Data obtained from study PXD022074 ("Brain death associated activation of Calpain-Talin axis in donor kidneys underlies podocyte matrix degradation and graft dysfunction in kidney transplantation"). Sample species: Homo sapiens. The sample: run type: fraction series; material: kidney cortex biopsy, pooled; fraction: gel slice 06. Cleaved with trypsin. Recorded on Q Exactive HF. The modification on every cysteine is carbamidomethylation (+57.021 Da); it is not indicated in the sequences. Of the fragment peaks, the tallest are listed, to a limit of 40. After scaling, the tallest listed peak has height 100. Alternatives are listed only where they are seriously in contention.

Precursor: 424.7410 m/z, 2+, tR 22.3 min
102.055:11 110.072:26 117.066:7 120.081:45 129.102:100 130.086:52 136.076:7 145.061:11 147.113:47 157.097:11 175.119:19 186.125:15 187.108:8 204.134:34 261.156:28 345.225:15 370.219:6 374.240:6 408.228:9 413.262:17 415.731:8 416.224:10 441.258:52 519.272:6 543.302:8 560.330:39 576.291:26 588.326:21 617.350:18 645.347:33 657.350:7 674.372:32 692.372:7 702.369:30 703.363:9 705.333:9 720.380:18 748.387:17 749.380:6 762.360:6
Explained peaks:
- y1 +K, 147.113
- y2 +G, 204.134
- y3 +G, 261.156
- y4 +F, 408.228
- y8, 692.372
- b4, 370.219
- b5 +A, 441.258
- b6 +F, 588.326
- b7 +G, 645.347
- b8 +G, 702.369
- y1-18, 129.102
- y1-17, 130.086
- y2-18, 186.125
- y2-17, 187.108
- a5, 413.262
- a6, 560.330
- a7, 617.350
- a8, 674.372
- precursor-18(2+), 415.731
- precursor-17(2+), 416.224
- int(VG), 157.097
- imm. F, 120.081
Assignment: RVGGAFGGK 0.99
Modifications: none
Calculated mass: 847.4664 Da
Precursor error: +1.2 ppm
Cleavages seen: 6 of 8
Precursor neutral mass: 847.467 Da
Order taken from the database: V2-G4